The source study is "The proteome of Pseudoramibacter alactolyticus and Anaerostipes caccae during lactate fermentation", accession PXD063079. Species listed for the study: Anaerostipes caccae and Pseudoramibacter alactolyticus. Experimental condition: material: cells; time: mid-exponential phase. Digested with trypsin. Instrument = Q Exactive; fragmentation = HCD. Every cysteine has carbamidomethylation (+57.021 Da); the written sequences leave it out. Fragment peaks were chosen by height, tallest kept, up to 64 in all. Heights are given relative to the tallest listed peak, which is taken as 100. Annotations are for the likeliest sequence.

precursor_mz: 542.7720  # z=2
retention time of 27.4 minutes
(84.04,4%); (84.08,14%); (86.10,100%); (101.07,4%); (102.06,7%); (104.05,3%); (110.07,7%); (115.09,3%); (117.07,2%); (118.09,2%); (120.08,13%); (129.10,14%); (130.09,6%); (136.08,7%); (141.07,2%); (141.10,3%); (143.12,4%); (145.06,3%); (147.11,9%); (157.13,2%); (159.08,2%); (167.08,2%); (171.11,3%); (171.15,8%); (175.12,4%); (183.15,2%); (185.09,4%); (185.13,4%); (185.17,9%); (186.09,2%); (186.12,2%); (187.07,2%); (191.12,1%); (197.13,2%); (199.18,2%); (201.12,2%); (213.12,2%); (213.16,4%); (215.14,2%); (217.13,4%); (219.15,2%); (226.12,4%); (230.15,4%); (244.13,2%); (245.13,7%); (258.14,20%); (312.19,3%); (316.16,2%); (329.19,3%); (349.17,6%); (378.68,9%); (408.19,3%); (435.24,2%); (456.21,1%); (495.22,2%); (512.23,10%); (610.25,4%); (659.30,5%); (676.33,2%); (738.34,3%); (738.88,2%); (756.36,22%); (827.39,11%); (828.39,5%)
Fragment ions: {"147.11": "y_1 +K", "349.17": "y_3 +SD", "512.23": "y_4 +Y", "659.30": "y_5 +F", "756.36": "y_6 +P", "378.68": "y_6²⁺", "827.39": "y_7 +A", "145.06": "b_2 +SG", "258.14": "b_3 +I", "329.19": "b_4 +A", "129.10": "y_1-H2O", "130.09": "y_1-NH3", "244.13": "y_2-H2O", "738.34": "y_6-H2O", "117.07": "a_2", "230.15": "a_3", "143.12": "internal GI-CO", "157.13": "internal IA-CO", "171.11": "internal GI", "185.13": "internal IA", "217.13": "internal PF-CO", "245.13": "internal PF", "316.16": "internal APF", "408.19": "internal PFY", "495.22": "internal PFYS", "610.25": "internal PFYSD", "84.08": "imm. K-NH3", "86.10": "imm. L/I", "120.08": "imm. F", "136.08": "imm. Y"}
Proposed peptide: SGIAPFYSDK
Chance of being right: 0.99
Modified residues: none
Chemical formula: C50H73N11O16
Monoisotopic mass: 1083.5237 Da
Mass error: +5.3 ppm
Share of listed intensity explained: 73%
Backbone bonds with an ion: 7 of 9
Protein match: Adenylosuccinate synthetase (purA, B0MBL3)
Residues: 129-138
Species: Anaerostipes caccae
Precursor neutral mass: 1083.529 Da